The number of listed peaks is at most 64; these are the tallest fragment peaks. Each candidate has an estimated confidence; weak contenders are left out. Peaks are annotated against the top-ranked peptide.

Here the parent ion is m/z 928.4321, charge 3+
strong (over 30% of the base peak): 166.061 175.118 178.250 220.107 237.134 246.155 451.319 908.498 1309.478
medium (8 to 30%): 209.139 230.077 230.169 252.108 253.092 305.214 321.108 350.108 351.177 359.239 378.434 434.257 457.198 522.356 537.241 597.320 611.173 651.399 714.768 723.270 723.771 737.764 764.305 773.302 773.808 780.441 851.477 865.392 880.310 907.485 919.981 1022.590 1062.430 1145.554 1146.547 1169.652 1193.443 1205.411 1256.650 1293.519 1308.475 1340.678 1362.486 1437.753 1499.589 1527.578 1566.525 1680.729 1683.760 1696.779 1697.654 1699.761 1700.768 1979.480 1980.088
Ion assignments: y1 = 451.319, y2 = 522.356, y3 = 651.399, y4 = 780.441, y5 = 851.477, y6 = 908.498, b2 = 237.134, b3 = 351.177, b5 = 537.241, b13-NH3 = 1527.578, a2 = 209.139, cleaved tag = 305.214
Possible identities:
1) VHNDAQSFDYDHDAFLGAEEAK(tmtpro) (probable)
PTMs: a TMTpro tag on K22
Elemental formula: C116[13C]7H176N30[15N]2O42
Precursor mass error: -1.8 ppm
Explained intensity: 29%
Bonds covered: 9 of 21
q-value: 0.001
From protein: Calumenin (CALU, O43852)
Protein's organism: Homo sapiens

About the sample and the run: Organism: Homo sapiens. The study asks whether the natural product sanglifehrin A, which targets the collagen chaperone cyclophilin B, reduces collagen secretion by activated myofibroblasts. The secreted proteins of TGF-beta1-stimulated IMR-90 lung fibroblasts, with and without sanglifehrin A, were profiled by TMT-labelled quantitative proteomics. Each run holds a fraction of one multiplexed pool. Conditions of this sample: strain: IMR-90; material: lung fibroblast culture supernatant (secretome); method: TMT multiplexed, Orbitrap Fusion Lumos; extract: tryptic peptides. enzyme=trypsin.